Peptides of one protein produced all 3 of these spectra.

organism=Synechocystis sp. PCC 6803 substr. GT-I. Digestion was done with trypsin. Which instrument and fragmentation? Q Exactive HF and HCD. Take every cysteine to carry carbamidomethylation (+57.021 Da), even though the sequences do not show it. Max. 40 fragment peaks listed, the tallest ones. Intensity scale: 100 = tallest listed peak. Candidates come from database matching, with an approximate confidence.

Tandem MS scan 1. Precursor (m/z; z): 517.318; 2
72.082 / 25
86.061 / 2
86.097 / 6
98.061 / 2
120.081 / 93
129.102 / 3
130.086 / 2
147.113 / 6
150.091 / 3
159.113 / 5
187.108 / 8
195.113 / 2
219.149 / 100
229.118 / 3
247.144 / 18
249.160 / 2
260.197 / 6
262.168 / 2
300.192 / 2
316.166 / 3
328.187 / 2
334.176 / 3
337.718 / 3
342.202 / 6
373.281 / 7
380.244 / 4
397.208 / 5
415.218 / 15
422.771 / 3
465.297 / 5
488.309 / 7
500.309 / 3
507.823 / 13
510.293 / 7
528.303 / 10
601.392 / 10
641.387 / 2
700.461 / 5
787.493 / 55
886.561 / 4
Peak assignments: 147.113 y1 +K, 260.197 y2 +L, 373.281 y3 +L, 488.309 y4 +D, 601.392 y5 +I, 700.461 y6 +V, 787.493 y7 +S, 886.561 y8 +V, 247.144 b2 +FV, 334.176 b3 +S, 129.102 y1-18, 130.086 y1-17, 316.166 b3-18, 219.149 a2, 159.113 VS-28 internal, 187.108 VS internal, 229.118 ID internal, 300.192 SVI internal, 328.187 VID internal, 342.202 IDL internal, 415.218 SVID internal, 72.082 V immonium, 86.097 L/I immonium, 120.081 F immonium
Sequence: FVSVIDLLK
Assignment confidence: very strong
Other possibilities: none

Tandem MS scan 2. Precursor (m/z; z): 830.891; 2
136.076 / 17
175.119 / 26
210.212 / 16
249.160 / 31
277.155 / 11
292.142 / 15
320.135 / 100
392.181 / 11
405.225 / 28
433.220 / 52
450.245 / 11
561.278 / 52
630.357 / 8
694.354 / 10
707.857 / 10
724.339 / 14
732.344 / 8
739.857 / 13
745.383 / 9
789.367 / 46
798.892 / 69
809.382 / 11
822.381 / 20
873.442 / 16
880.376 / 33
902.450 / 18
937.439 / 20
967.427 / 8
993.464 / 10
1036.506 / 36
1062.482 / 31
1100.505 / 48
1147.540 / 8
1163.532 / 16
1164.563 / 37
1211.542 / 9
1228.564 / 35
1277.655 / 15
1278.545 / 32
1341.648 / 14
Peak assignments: 175.119 y1 +R, 694.354 y6, 809.382 y7 +D, 937.439 y8 +Q, 1100.505 y9 +Y, 1228.564 y10 +Q, 1341.648 y11 +L, 739.857 y12^2+ +H, 320.135 b3 +[-17.0265]-QAH, 433.220 b4 +L, 561.278 b5 +Q, 724.339 b6 +Y, 967.427 b8 +QD, 630.357 y6-64, 745.383 y7-64, 873.442 y8-64, 1036.506 y9-64, 1164.563 y10-64, 1211.542 y10-17, 1277.655 y11-64, 707.857 y12-64^2+, 292.142 a3, 405.225 a4, 798.892 prec-64^2+, 822.381 prec-17^2+, 450.245 AHLQ internal, 136.076 Y immonium
Sequence: [-17.0265]-QAHLQYQDM[+15.9949]TSAIR
Assignment confidence: very strong
Other possibilities: none

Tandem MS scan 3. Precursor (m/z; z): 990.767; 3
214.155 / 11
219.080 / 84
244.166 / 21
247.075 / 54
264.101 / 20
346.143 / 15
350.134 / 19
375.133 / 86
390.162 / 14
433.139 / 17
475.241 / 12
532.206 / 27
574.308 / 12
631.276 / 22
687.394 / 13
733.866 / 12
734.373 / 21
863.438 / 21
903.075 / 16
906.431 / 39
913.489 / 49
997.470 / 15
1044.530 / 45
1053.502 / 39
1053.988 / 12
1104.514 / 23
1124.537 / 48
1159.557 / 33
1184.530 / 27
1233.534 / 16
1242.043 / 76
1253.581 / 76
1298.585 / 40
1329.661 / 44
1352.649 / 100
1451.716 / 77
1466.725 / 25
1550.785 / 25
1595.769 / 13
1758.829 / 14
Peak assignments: 475.241 y3 +NWR, 574.308 y4 +V, 687.394 y5 +I, 913.489 y7 +PE, 1044.530 y8 +M, 1159.557 y9 +D, 1329.661 y11 +GI, 1466.725 y12 +H, 733.866 y12^2+, 1595.769 y13 +E, 1758.829 y14 +Y, 1053.988 y17^2+ +NYA, 1104.514 y18^2+ +T, 1184.530 y19^2+ +C, 1242.043 y20^2+ +D, 1298.585 y21^2+ +I, 247.075 b2 +DM, 375.133 b3 +Q, 906.431 y15-18^2+, 1233.534 y20-17^2+, 219.080 a2, 734.373 y12^2+ isotope
Sequence: DMQIDCTNYAYEHGIDMPEIVNWR
Assignment confidence: very strong
Other possibilities: none

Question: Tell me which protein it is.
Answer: Probable phosphoketolase (slr0453, P74690).

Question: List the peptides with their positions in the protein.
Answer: QAHLQYQDMTSAIR (603-616), FVSVIDLLK (669-677), DMQIDCTNYAYEHGIDMPEIVNWR (779-802).

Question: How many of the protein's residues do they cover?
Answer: Residues covered: 47; residues in the protein: 805; coverage: 6%.